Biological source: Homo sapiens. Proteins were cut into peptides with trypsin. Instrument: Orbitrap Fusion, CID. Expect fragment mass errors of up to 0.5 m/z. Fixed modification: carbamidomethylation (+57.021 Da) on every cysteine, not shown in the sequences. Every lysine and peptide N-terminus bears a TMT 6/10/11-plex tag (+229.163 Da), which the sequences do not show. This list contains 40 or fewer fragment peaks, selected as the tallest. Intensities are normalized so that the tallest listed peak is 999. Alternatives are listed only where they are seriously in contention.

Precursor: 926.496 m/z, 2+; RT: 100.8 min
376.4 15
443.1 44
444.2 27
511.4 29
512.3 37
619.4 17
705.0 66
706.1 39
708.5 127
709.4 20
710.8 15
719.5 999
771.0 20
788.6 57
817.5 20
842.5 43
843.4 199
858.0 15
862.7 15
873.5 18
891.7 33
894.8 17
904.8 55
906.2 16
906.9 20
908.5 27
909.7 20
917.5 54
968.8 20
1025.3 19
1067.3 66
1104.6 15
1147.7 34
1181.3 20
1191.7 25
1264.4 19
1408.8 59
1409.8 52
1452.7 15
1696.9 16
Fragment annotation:
376.4: y1
619.4: y3
1191.7: y8
1104.6: b8
873.5: b6-H2O
917.5: precursor-H2O 2+
Top candidate: AVNFTEVNEENK
Assignment confidence: 90%
Not ruled out: n/a
Modified residues: only the fixed ones
Formula: C75[13C]8H132N18[15N]2O27
Monoisotopic mass: 1850.9780 Da
Intensity explained: 6%
Bond coverage: 4 of 11
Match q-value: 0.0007
From protein: Rho GTPase-activating protein 29 (ARHGAP29, Q52LW3)
Protein positions: 114-125
Residues whose order the peaks leave open: A1-F4, T5-N8, E10-N11